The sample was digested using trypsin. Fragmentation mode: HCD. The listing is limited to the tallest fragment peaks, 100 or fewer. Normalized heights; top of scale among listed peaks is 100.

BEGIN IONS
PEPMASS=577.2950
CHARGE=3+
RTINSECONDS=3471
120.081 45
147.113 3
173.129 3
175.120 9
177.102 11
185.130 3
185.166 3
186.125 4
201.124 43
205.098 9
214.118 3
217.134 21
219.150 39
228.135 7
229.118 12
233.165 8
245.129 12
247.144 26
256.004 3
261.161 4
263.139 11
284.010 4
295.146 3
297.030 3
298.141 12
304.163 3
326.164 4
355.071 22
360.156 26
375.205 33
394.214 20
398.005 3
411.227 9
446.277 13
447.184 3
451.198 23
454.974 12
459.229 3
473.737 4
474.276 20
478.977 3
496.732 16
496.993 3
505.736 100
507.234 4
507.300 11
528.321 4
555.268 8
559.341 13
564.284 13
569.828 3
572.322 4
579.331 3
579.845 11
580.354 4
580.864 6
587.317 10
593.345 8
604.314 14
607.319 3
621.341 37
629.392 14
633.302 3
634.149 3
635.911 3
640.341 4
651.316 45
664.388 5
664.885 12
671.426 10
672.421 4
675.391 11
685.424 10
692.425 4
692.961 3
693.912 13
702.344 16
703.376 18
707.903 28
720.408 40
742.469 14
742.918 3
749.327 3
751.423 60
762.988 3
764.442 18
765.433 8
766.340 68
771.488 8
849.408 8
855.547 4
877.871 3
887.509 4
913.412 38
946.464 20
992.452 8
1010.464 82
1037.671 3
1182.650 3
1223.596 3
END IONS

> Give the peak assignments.
| m/z | ion |
|---|---|
| 175.120 | y1 |
| 304.163 | y2 |
| 451.198 | y3 |
| 564.284 | y4 |
| 651.316 | y5 |
| 326.164 | y5^2+ |
| 766.340 | y6 |
| 913.412 | y7 |
| 1010.464 | y8 |
| 505.736 | y8^2+ |
| 555.268 | y9^2+ |
| 247.144 | b2 |
| 394.214 | b3 |
| 507.300 | b4 |
| 621.341 | b5 |
| 720.408 | b6 |
| 587.317 | y5-64 |
| 633.302 | y5-18 |
| 702.344 | y6-64 |
| 849.408 | y7-64 |
| 946.464 | y8-64 |
| 992.452 | y8-18 |
| 473.737 | y8-64^2+ |
| 496.732 | y8-18^2+ |
| 604.314 | b5-17 |
| 703.376 | b6-17 |
| 219.150 | a2 |
| 593.345 | a5 |
| 173.129 | int(SI-28) |
| 186.125 | int(NV-28) |
| 201.124 | int(SI) |
| 214.118 | int(NV) |
| 217.134 | int(PF-28) |
| 228.135 | int(LN) |
| 233.165 | int(FL-28) |
| 245.129 | int(PF) |
| 261.161 | int(FL) |
| 295.146 | int(FF) |
| 360.156 | int(PFD) |
| 375.205 | int(FLN) |
| 459.229 | int(VPFD) |
| 474.276 | int(FLNV) |
| 120.081 | imm(F) |

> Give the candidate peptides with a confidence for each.
VFFLNVPFDSIM(ox)ER, firm

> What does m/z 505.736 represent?
The m/z 505.736 peak is y8^2+, meaning the last 8 residues (PFDSIMER), charge 2+.

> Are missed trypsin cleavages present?
No.